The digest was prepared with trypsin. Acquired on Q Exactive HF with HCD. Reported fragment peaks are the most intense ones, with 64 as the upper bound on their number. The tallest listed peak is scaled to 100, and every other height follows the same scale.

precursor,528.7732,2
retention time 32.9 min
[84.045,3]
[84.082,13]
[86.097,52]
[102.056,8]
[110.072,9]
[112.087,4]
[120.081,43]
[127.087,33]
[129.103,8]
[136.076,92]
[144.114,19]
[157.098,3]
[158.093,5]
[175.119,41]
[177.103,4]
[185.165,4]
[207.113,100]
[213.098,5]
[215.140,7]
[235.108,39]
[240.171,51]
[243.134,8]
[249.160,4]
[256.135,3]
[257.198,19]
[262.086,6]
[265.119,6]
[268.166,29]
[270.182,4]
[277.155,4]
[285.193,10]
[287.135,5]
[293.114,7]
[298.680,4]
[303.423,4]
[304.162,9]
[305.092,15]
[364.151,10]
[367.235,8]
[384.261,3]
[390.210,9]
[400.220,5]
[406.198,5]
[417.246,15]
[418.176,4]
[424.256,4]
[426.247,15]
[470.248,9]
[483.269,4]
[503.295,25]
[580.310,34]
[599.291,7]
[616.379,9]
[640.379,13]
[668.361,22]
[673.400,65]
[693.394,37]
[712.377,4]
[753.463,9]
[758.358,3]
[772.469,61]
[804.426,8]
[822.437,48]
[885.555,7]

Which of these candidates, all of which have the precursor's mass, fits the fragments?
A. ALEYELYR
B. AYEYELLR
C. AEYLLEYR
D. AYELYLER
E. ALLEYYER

Option D. How many b and y ions match? 2 for A, 5 for B, 4 for C, 8 for D and 2 for E.

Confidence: 99%
Peak identities:
  84.05 imm(E-H2O)
  86.10 imm(L/I)
  102.06 imm(E)
  112.09 imm(R-NH3)
  136.08 imm(Y)
  158.09 y1-NH3+
  175.12 y1+
  207.11 a2+
  215.14 int(EL-CO)
  235.11 b2+
  243.13 int(EL)
  249.16 int(LY-CO)
  265.12 int(YE-CO)
  277.16 int(LY)
  287.14 y2-NH3+
  293.11 int(YE)
  304.16 y2+
  364.15 b3+
  400.22 y3-NH3+
  406.20 int(YEL)
  417.25 y3+
  580.31 y4+
  693.39 y5+
  804.43 y6-H2O+
  822.44 y6+